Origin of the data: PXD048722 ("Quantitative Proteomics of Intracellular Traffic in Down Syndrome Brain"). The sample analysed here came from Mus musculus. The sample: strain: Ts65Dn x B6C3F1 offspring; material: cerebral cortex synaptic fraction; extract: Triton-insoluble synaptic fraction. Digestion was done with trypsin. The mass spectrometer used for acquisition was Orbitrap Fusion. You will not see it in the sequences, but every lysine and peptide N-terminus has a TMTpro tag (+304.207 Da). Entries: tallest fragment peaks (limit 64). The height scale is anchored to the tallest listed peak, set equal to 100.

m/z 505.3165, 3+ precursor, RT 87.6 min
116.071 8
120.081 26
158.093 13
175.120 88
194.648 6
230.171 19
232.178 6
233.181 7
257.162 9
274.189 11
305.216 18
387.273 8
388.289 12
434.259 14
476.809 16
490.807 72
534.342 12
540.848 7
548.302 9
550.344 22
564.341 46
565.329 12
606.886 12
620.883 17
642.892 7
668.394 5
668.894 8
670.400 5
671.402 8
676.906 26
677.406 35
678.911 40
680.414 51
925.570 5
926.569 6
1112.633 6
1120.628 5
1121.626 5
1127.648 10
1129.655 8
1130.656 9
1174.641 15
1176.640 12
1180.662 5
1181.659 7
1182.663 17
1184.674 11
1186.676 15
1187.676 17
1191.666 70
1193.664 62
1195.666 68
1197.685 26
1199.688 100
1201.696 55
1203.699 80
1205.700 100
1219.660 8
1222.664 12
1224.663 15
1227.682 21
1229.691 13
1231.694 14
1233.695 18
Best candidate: ENKFIVR (prob. 99%)
Theoretical neutral mass: 1512.9273 Da
Cleavages seen: 6 of 6
Peak annotations: 175.120 y1 | 274.189 y2 | 387.273 y3 | 534.342 y4 | 540.848 y6²⁺ | 434.259 b1 | 548.302 b2 | 490.807 b3²⁺ | 564.341 b4²⁺ | 620.883 b5²⁺ | 158.093 y1-NH3 | 257.162 y2-NH3 | 120.081 Imm-F | 305.216 tag ion